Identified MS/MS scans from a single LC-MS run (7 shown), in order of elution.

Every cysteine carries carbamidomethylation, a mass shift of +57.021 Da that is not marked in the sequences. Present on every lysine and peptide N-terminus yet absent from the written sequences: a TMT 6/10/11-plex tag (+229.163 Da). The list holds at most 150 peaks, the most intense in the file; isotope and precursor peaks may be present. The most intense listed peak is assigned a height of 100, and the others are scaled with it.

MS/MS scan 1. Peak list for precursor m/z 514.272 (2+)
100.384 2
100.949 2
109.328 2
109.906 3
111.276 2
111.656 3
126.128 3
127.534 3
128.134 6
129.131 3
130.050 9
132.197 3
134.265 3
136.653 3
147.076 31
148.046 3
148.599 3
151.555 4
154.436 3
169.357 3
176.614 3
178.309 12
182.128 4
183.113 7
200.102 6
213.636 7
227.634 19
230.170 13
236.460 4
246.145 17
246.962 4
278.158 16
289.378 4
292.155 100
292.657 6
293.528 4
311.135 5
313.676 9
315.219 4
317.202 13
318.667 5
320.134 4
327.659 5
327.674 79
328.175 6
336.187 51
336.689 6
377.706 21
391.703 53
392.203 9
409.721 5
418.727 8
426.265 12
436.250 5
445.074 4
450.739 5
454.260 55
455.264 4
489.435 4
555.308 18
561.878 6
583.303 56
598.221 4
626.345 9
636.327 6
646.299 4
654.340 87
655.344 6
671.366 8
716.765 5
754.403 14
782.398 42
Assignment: SHEAQVQ
Assignment confidence: 98%
Next best: n/a
PTMs: only the fixed ones
Calculated mass: 1026.5297 Da
Protein match: Myosin-11 (Myh11, O08638)
Position in protein: 1189-1195
Organism: Mus musculus
Measured neutral mass: 1026.529 Da
Annotated peaks:
ion	m/z
reporter ion	126.128
reporter ion	128.134
reporter ion	129.131
y1+	147.076
int AQ	200.102
tag ion	230.170
y2+	246.145
b1+	317.202
b4-H2O++	318.667
b4++	327.674
b4++ iso1	328.175
b5++	391.703
b5++ iso1	392.203
a2+	426.265
b2-H2O+	436.250
b2+	454.260
b2+ iso1	455.264
a3+	555.308
b3+	583.303
a4+	626.345
b4-H2O+	636.327
b4+	654.340
b4+ iso1	655.344
a5+	754.403
b5+	782.398

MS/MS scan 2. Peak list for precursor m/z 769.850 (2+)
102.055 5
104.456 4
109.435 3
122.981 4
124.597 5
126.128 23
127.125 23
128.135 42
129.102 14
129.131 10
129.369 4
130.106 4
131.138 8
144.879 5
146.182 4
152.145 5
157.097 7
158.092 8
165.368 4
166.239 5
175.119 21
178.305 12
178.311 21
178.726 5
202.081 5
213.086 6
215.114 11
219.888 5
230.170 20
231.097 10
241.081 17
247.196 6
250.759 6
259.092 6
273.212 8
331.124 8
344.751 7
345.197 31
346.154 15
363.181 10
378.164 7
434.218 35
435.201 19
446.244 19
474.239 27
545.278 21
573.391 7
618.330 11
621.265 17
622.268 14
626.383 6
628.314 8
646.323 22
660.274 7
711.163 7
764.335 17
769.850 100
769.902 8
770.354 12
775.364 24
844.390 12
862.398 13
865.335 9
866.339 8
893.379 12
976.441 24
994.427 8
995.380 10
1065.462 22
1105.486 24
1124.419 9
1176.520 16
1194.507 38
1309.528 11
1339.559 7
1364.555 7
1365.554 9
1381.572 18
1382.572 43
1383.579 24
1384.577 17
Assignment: DEATESNEAMGR
Assignment confidence: 99%
Next best: n/a
PTMs: only the fixed ones
Calculated mass: 1537.6881 Da
Protein match: Myosin-11 (Myh11, O08638)
Position in protein: 1908-1919
Organism: Mus musculus
Measured neutral mass: 1537.685 Da
Annotated peaks:
ion	m/z
imm(E)	102.055
reporter ion	126.128
reporter ion	127.125
reporter ion	128.135
reporter ion	129.131
reporter ion	131.138
y1-NH3+	158.092
y1+	175.119
int SN	202.081
int TE-H2O	213.086
y2-NH3+	215.114
tag ion	230.170
int TE	231.097
int ESN	331.124
b1+	345.197
y3-NH3+	346.154
y3+	363.181
y4+	434.218
a2+	446.244
b2+	474.239
b3+	545.278
a4+	618.330
b4-H2O+	628.314
b4+	646.323
y6-NH3+	660.274
y7+	764.335
precursor++	769.850
precursor++ iso1	770.354
b5+	775.364
b6-H2O+	844.390
b6+	862.398
y8+	893.379
b7+	976.441
y9+	994.427
y10+	1065.462
b8+	1105.486
b9+	1176.520
y11+	1194.507

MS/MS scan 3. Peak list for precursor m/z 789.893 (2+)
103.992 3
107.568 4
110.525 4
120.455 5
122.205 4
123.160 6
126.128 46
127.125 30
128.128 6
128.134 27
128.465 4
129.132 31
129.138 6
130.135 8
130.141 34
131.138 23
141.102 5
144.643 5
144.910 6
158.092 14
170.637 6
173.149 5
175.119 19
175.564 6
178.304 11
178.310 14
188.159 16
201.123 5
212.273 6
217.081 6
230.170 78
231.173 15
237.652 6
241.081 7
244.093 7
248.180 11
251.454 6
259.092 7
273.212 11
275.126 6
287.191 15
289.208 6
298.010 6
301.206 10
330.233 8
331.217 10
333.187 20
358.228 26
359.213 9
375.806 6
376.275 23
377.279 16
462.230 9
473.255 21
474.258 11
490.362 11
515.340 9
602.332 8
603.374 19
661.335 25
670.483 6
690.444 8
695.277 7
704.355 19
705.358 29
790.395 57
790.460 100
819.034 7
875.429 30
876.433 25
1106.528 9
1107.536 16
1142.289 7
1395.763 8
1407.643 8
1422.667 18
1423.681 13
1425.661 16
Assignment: GADTSVDLEETGR
Assignment confidence: 99%
Next best: n/a
PTMs: only the fixed ones
Calculated mass: 1577.7736 Da
Protein match: ATP synthase F(1) complex subunit alpha, mitochondrial (Atp5f1a, Q03265)
Position in protein: 61-73
Organism: Mus musculus
Measured neutral mass: 1577.771 Da
Annotated peaks:
ion	m/z
reporter ion	126.128
reporter ion	127.125
reporter ion	128.128
reporter ion	128.134
reporter ion	129.132
reporter ion	129.138
reporter ion	130.135
reporter ion	130.141
reporter ion	131.138
y1-NH3+	158.092
y1+	175.119
tag ion	230.170
tag ion iso1	231.173
b1+	287.191
a2+	330.233
y3+	333.187
b2+	358.228
y4+	462.230
b3+	473.255
b3+ iso1	474.258
b5+	661.335
y6+	704.355
b7+	875.429
b7+ iso1	876.433
y10+	1106.528

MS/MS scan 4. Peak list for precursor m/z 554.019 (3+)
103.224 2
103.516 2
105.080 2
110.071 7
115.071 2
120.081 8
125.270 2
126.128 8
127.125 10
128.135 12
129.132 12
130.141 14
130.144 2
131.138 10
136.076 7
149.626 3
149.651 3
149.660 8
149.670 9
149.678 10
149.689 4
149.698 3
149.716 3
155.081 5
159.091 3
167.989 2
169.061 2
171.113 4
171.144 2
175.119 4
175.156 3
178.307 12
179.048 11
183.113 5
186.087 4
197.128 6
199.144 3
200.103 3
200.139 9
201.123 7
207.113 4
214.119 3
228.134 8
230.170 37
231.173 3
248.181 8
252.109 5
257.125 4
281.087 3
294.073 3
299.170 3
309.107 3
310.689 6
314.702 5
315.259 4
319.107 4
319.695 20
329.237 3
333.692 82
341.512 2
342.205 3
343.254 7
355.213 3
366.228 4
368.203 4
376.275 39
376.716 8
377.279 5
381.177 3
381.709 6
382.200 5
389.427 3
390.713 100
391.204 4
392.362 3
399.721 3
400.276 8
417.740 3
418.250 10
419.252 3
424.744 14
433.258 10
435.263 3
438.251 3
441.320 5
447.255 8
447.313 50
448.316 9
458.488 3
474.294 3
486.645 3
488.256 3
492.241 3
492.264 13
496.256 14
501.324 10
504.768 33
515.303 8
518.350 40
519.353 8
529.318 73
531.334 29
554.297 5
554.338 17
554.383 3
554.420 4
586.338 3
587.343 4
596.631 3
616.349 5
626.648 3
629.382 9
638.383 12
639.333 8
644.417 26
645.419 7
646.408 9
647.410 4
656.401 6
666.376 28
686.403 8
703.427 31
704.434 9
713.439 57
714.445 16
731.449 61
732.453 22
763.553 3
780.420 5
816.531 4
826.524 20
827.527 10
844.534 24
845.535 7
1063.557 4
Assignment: STILSILGQAAK
Assignment confidence: 99%
Next best: n/a
PTMs: only the fixed ones
Calculated mass: 1659.0337 Da
Protein match: Glutathione S-transferase theta-2 (Gstt2, Q61133)
Position in protein: 211-222
Organism: Mus musculus
Measured neutral mass: 1659.035 Da
Annotated peaks:
ion	m/z
reporter ion	126.128
reporter ion	127.125
reporter ion	128.135
reporter ion	129.132
reporter ion	130.141
reporter ion	130.144
reporter ion	131.138
tag ion	230.170
tag ion iso1	231.173
int GQA	257.125
int LGQ	299.170
y1+	376.275
y1+ iso1	377.279
b2+	418.250
b2+ iso1	419.252
y2+	447.313
y2+ iso1	448.316
y3-NH3+	501.324
y3+	518.350
y3+ iso1	519.353
b3+	531.334
y4-NH3+	629.382
b4+	644.417
b4+ iso1	645.419
y4+	646.408
y4+ iso1	647.410
y5-NH3+	686.403
y5+	703.427
y5+ iso1	704.434
b5-H2O+	713.439
b5-H2O+ iso1	714.445
b5+	731.449
b5+ iso1	732.453
b6-H2O+	826.524
b6-H2O+ iso1	827.527
b6+	844.534
b6+ iso1	845.535

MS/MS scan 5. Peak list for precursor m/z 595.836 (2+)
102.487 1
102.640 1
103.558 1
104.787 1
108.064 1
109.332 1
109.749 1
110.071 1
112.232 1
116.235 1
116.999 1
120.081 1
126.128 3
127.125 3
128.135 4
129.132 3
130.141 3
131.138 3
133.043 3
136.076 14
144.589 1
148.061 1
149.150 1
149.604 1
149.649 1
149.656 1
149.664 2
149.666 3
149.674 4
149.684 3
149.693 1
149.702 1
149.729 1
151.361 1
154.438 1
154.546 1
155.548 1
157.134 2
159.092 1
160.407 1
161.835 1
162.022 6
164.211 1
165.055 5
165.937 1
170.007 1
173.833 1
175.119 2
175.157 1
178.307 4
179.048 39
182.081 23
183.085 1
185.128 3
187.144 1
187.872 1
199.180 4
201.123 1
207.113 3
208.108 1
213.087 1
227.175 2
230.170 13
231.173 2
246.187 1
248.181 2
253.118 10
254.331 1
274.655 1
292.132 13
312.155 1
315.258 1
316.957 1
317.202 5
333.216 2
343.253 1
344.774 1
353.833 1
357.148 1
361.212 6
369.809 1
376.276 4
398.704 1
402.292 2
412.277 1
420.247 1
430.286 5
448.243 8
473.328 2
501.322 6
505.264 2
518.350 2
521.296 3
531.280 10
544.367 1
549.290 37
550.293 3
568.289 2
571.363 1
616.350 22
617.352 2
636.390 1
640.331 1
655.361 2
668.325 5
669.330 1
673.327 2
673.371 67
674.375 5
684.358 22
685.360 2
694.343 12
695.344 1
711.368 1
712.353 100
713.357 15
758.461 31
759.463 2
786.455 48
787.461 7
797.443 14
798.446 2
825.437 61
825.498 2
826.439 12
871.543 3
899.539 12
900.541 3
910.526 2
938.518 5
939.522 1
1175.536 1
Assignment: SLADGILLC
Assignment confidence: 99%
Next best: n/a
PTMs: only the fixed ones
Calculated mass: 1189.6580 Da
Protein match: Plastin-1 (Pls1, Q3V0K9)
Position in protein: 158-166
Organism: Mus musculus
Measured neutral mass: 1189.657 Da
Annotated peaks:
ion	m/z
reporter ion	126.128
reporter ion	127.125
reporter ion	128.135
reporter ion	129.132
reporter ion	130.141
reporter ion	131.138
imm(C(cam))	133.043
y1+	179.048
tag ion	230.170
tag ion iso1	231.173
y2+	292.132
b1+	317.202
a2+	402.292
b2-H2O+	412.277
b2+	430.286
a3+	473.328
b3+	501.322
b4+	616.350
b4+ iso1	617.352
b5-H2O+	655.361
b5+	673.371
b5+ iso1	674.375
a6+	758.461
a6+ iso1	759.463
b6+	786.455
b6+ iso1	787.461
a7+	871.543
b7+	899.539
b7+ iso1	900.541

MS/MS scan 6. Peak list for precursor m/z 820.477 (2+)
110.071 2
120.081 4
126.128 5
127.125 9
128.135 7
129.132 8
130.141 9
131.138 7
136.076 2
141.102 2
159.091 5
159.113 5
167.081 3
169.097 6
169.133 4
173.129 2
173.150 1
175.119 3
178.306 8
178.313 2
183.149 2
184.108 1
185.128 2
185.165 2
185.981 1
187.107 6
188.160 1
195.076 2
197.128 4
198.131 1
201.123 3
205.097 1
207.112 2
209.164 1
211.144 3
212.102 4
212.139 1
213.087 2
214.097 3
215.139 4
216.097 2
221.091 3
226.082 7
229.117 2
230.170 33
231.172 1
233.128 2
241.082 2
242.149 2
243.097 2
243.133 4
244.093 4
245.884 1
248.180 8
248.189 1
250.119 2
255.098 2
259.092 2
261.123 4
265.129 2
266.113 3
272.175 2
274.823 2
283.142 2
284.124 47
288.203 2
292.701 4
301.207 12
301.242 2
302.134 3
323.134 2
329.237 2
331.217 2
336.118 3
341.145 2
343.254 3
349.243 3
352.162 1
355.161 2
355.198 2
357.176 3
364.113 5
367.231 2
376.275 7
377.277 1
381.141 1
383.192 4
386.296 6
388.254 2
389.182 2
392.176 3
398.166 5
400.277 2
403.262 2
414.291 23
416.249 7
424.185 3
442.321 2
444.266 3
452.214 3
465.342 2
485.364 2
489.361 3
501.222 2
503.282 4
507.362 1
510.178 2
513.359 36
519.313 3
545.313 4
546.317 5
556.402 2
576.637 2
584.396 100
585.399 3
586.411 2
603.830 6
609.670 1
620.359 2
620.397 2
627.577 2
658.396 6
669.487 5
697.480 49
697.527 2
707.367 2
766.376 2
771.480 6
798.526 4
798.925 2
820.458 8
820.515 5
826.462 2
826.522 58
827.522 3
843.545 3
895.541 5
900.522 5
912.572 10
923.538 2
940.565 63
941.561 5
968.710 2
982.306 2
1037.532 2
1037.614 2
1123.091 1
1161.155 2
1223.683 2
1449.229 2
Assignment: AIVAIENPADVSVI
Assignment confidence: 99%
Next best: n/a
PTMs: only the fixed ones
Calculated mass: 1638.9395 Da
Protein match: Small ribosomal subunit protein uS2 (Rpsa, P14206)
Position in protein: 64-77
Organism: Mus musculus
Measured neutral mass: 1638.939 Da
Annotated peaks:
ion	m/z
reporter ion	126.128
reporter ion	127.125
reporter ion	128.135
reporter ion	129.132
reporter ion	130.141
reporter ion	131.138
int PA-CO	141.102
int VS-CO	159.113
int PA	169.097
int NP-CO	184.108
int AI	185.128
int VS	187.107
int NP	212.102
int IE-CO	215.139
int EN-CO	216.097
int EN-H2O	226.082
tag ion	230.170
tag ion iso1	231.172
int IE	243.133
int EN	244.093
int NPA	283.142
int PAD	284.124
b1+	301.207
int DVS	302.134
int ENP-H2O	323.134
int ENP	341.145
int IEN	357.176
int PADV	383.192
a2+	386.296
int NPAD	398.166
b2+	414.291
a3+	485.364
b3+	513.359
a4+	556.402
b4+	584.396
b4+ iso1	585.399
a5+	669.487
b5+	697.480
a6+	798.526
b6+	826.522
b6+ iso1	827.522
a7+	912.572
b7-NH3+	923.538
b7+	940.565
b7+ iso1	941.561
b8+	1037.614
b10+	1223.683

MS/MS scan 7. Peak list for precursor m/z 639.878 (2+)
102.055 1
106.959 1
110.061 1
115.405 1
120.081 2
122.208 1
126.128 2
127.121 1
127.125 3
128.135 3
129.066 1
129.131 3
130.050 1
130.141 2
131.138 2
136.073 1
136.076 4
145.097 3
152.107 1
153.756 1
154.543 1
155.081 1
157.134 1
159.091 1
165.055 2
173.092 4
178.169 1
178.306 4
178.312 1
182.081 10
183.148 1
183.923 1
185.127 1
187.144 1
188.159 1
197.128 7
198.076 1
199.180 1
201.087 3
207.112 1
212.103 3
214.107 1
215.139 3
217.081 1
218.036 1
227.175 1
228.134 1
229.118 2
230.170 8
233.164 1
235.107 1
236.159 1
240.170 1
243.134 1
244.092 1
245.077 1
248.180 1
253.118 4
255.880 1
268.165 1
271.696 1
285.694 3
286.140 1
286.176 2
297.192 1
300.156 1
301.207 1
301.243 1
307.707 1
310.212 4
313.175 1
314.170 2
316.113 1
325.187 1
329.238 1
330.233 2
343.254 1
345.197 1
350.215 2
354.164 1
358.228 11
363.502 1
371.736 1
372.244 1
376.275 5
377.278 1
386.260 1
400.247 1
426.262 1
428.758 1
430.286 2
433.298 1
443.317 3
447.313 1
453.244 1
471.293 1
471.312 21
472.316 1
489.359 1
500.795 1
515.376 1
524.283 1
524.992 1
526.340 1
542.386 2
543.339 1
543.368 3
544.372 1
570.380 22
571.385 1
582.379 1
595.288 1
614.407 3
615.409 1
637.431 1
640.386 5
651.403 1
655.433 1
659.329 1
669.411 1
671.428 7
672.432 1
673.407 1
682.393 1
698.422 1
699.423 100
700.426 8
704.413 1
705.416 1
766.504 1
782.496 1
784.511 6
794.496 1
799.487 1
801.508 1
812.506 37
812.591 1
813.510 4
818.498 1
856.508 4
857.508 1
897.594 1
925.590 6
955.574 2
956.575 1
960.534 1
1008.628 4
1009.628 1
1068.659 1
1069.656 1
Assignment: QIVEILTAY
Assignment confidence: 99%
Next best: n/a
PTMs: only the fixed ones
Calculated mass: 1277.7434 Da
Protein match: MICOS complex subunit Mic60 (Immt, Q8CAQ8)
Position in protein: 735-743
Organism: Mus musculus
Measured neutral mass: 1277.741 Da
Annotated peaks:
ion	m/z
imm(E)	102.055
reporter ion	126.128
reporter ion	127.121
reporter ion	127.125
reporter ion	128.135
reporter ion	129.131
reporter ion	130.141
reporter ion	131.138
imm(Y)	136.076
int TA-CO	145.097
int TA-H2O	155.081
int TA	173.092
y1+	182.081
int LT-CO	187.144
int LT-H2O	197.128
int IL-CO	199.180
int LT	215.139
int IL	227.175
int VE	229.118
tag ion	230.170
y2-H2O+	235.107
int EI	243.134
y2+	253.118
int LTA-H2O	268.165
int LTA	286.176
a1+	330.233
y3+	354.164
b1+	358.228
a2+	443.317
b2+	471.312
b2+ iso1	472.316
a3+	542.386
b3+	570.380
b3+ iso1	571.385
a4+	671.428
a4+ iso1	672.432
b4-NH3+	682.393
b4+	699.423
b4+ iso1	700.426
a5+	784.511
b5-H2O+	794.496
b5+	812.506
b5+ iso1	813.510
a6+	897.594
b6+	925.590
b7-H2O+	1008.628
b7-H2O+ iso1	1009.628

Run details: Source organism: Mus musculus. Sample conditions: material: jejunal tissue. The sample was digested using trypsin. The peptide ions were fragmented by HCD; the mass spectrometer was Orbitrap Fusion Lumos.